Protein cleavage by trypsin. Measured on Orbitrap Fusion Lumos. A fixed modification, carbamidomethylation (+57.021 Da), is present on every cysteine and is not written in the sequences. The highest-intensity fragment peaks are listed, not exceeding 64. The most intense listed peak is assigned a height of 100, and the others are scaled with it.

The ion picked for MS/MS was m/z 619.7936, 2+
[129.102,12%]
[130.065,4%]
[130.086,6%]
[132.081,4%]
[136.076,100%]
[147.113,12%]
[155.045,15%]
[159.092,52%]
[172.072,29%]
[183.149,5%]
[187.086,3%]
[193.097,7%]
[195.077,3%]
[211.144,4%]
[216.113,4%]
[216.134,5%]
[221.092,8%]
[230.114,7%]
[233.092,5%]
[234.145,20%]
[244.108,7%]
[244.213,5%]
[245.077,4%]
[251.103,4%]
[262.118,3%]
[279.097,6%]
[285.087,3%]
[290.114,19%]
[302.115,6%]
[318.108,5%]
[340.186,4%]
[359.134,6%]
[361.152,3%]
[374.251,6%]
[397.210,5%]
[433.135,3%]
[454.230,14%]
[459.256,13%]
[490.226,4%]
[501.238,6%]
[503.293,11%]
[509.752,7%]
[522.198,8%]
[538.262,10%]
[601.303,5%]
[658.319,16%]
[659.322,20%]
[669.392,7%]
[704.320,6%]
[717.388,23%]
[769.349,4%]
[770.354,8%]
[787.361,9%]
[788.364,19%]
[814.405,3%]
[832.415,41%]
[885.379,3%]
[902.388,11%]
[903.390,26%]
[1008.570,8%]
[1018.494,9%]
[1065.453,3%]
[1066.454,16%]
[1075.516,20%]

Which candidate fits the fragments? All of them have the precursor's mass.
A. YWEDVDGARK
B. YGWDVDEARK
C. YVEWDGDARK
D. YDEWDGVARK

Select B (YGWDVDEARK).

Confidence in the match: confident
Fragment ions:
147.113: y1
374.251: y3
503.293: y4
717.388: y6
832.415: y7
1018.494: y8
509.752: y8 2+
1075.516: y9
538.262: y9 2+
221.092: b2
522.198: b4
129.102: y1-H2O
130.086: y1-NH3
814.405: y7-H2O
501.238: y8-NH3 2+
193.097: a2
216.113: int. GW-CO
244.108: int. GW
245.077: int. DE
302.115: int. WD
359.134: int. GWD
136.076: immonium Y
159.092: immonium W
Further peaks fit a co-eluting peptide: GNYDEGFGYSK, 2+, precursor 618.76. Ions: b2 172.072, y2 234.145, y3 397.210, y4 454.230, y6 658.319, y7 787.361, y8 902.388, y9 1065.453